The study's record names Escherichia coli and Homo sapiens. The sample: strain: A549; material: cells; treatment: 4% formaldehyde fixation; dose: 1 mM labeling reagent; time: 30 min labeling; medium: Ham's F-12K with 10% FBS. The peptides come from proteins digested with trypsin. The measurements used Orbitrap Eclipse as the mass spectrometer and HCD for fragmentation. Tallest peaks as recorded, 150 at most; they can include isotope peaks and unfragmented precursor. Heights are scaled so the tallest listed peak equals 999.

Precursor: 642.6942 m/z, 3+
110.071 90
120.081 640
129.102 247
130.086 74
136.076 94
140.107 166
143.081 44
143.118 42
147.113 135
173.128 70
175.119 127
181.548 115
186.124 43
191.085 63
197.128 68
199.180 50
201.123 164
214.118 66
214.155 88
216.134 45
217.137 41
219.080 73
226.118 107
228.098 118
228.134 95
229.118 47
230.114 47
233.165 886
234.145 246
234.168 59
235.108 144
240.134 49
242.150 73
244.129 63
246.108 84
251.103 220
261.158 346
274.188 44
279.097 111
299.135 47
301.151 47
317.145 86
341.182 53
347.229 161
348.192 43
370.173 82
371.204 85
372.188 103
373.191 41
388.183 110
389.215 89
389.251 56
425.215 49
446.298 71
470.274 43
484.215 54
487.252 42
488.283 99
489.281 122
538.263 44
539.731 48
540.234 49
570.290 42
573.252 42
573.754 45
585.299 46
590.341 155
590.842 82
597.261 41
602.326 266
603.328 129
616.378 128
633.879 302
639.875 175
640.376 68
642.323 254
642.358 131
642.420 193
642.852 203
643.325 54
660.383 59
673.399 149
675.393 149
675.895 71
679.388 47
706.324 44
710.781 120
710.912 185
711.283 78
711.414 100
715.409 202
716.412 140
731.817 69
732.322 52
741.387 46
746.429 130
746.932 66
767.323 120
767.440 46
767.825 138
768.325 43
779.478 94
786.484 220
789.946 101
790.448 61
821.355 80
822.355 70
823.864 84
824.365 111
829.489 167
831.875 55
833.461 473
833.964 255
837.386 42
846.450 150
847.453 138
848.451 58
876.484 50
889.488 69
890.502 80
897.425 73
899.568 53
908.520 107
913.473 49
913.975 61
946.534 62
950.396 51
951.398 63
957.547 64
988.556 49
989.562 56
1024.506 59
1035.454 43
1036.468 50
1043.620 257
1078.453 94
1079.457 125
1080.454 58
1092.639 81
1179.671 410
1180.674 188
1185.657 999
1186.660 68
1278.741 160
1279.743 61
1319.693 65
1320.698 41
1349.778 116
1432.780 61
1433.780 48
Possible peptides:
1. FLSSAAAVSK(prop)EHPVVISK [90%]
PTMs: propionylation on K10
Elemental formula: C88H144N22O26
Theoretical neutral mass: 1925.0622 Da
Precursor mass error: -0.7 ppm
Explained intensity: 40%
Cleavages seen: 14 of 17
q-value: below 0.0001
From protein: Multifunctional protein CAD (CAD, P27708)
Protein's organism: Homo sapiens
Neutral mass: 1925.061 Da
Fragment ions: a2 233.165, immonium F 120.081, y16 2+ 833.461, y10 1179.671, b2 261.158, y16 2+ isotope 833.964, y1-H2O 129.102, y2 234.145, y10 isotope 1180.674, y13 2+ 710.912, y11 2+ 639.875, y3 347.229, y11 1278.741, y10 2+ 590.341, y12 2+ 675.393, y1 147.113, y14 2+ 746.429, internal SSA-H2O 228.098, y12 1349.778, y8 908.520, y15 2+ 789.946, y13 2+ isotope 711.414, y7 779.478, immonium H 110.071, internal SSAA 317.145, internal SSA 246.108, y10 2+ isotope 590.842, y9 1092.639, y1-NH3 130.086, internal AAV 242.150, y4 446.298, y12 2+ isotope 675.895, y11 2+ isotope 640.376, y14 2+ isotope 746.932, internal AAA 214.118, y15 2+ isotope 790.448, y11 isotope 1279.743, a2 isotope 234.168, internal SAAA 301.151, internal SAA 230.114, y2-H2O 216.134, internal SK(prop)EH 538.263, b3 348.192